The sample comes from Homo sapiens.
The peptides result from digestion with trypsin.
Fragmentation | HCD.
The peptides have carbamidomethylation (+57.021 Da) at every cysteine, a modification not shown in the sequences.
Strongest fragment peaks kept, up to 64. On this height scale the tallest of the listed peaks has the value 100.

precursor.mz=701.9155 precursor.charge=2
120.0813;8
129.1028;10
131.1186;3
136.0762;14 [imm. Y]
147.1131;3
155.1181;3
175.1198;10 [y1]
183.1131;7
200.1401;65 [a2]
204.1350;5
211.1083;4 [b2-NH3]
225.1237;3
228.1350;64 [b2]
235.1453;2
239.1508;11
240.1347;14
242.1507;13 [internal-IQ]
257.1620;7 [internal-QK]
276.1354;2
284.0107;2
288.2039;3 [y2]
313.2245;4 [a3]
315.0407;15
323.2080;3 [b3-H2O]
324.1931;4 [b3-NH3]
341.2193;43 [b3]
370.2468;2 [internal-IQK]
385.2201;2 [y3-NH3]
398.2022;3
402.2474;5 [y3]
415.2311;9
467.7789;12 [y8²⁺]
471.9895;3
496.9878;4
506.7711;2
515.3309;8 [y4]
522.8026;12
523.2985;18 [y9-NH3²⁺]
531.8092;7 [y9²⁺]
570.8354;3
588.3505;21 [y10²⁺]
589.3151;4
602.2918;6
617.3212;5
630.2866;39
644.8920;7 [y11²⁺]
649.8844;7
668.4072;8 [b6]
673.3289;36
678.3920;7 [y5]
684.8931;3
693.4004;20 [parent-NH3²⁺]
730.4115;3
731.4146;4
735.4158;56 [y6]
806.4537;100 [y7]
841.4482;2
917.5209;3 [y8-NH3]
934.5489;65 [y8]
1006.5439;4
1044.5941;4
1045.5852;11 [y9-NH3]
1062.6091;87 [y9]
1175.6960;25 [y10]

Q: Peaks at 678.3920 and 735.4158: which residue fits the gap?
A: For a gap of 57.0238, the match is glycine (G), with residue mass 57.0215.

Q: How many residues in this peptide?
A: Number of residues: 12.

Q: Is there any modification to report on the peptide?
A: None.

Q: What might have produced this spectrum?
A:
- NLIQKAGYLNLR (confidence 99%)